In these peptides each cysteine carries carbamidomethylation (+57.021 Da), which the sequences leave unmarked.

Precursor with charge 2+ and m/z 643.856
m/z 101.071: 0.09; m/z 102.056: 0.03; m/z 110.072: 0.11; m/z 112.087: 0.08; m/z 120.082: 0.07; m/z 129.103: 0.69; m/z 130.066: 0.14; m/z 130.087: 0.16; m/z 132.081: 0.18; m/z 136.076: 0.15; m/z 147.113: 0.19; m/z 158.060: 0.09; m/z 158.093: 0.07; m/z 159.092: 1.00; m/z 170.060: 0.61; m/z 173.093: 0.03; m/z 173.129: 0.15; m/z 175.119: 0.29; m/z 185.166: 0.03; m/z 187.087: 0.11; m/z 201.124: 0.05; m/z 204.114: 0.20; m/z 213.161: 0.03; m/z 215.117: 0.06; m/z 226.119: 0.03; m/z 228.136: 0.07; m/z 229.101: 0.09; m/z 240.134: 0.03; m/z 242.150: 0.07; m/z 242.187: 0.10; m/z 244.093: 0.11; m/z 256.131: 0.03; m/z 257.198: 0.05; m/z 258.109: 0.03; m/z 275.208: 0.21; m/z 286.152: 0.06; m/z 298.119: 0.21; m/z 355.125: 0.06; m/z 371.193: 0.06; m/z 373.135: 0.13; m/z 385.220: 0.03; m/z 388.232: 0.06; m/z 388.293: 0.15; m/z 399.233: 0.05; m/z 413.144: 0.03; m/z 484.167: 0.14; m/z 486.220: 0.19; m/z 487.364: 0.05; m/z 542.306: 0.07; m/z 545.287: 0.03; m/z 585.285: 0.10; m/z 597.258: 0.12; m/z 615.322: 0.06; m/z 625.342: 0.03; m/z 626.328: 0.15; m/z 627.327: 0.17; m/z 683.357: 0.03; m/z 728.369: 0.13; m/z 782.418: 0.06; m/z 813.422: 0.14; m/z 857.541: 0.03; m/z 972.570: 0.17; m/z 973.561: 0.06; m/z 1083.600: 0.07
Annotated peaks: 147.113 is y1 +K; 275.208 is y2 +K; 388.293 is y3 +I; 487.364 is y4 +V; 857.541 is y7 +QEL; 972.570 is y8 +D; 129.103 is y1-18; 130.087 is y1-17; 257.198 is y2-18; 1083.600 is y9-17; 542.306 is y9-17^2; 298.119 is b2-17; 413.144 is b3-17; 355.125 is int DQE-18; 371.193 is int QEL; 373.135 is int DQE; 486.220 is int DQEL; 101.071 is imm Q; 102.056 is imm E; 159.092 is imm W
Match: WQDQELVIKK, probability 99%
Modified residues: none
Explained intensity: 45%
From protein: RNA-binding La domain-containing protein (NCU08295, Q7SA91)
Protein's organism: Neurospora crassa
Observed mass: 1285.697 Da
Stretches of unproven order: W1-Q2, Q4-L6

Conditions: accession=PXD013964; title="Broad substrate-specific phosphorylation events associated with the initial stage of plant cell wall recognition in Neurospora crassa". Biological source: Neurospora crassa. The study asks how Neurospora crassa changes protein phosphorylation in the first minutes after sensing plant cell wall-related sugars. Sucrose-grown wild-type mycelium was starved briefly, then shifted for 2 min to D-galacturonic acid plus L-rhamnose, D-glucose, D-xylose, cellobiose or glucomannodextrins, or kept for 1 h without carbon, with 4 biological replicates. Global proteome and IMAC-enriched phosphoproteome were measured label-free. The sample: strain: FGSC 2489; genotype: wild type; medium: Vogel's salts, pre-grown on 2% sucrose; treatment: D-galacturonic acid + L-rhamnose; dose: 1 mM each; time: 2 minute. Cleaved with trypsin. Instrument = Q Exactive.